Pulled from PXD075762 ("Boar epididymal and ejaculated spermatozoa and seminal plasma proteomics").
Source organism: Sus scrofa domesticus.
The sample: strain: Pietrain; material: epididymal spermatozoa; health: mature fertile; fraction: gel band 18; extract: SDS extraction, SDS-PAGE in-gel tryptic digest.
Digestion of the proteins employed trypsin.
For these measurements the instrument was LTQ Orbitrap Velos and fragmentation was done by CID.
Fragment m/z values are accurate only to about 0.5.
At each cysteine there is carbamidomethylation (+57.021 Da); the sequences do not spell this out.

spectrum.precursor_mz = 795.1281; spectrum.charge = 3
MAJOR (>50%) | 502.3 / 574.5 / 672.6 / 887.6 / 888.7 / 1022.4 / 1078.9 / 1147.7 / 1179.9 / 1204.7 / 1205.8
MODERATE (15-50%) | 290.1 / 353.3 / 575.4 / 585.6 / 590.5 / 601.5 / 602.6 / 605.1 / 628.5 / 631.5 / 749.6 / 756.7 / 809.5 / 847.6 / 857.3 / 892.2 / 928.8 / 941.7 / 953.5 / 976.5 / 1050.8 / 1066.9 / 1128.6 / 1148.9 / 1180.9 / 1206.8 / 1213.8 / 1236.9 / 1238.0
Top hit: KVISTVKAPAAIGPYSQAVLVDR (0.99)
Chemical formula: C108H183N29O31
Monoisotopic mass: 2382.3635 Da
Precursor error: -0.4 ppm
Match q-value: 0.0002
Protein's organism: Sus scrofa
Precursor neutral mass: 2382.362 Da
Order taken from the database: S4-V6, A8-A11, S16-Q17, L20-V21, D22-R23
Fragment annotation: {"y2": 290.1, "y4": 502.3, "y10^2+": 574.5, "b12^2+": 590.5, "y5": 601.5, "b6": 628.5, "y6": 672.6, "b7": 756.7, "b17-H2O^2+": 847.6, "y8": 887.6, "y8 iso1": 888.7, "b18^2+": 892.2, "b19^2+": 941.7, "y20^2+": 1022.4, "y9": 1050.8, "b11": 1066.9, "y21^2+": 1078.9, "y22^2+": 1128.6, "y10": 1147.7, "y10 iso1": 1148.9, "b12": 1179.9, "b12 iso1": 1180.9, "y11": 1204.7, "y11 iso1": 1205.8, "b13": 1236.9, "b13 iso1": 1238.0}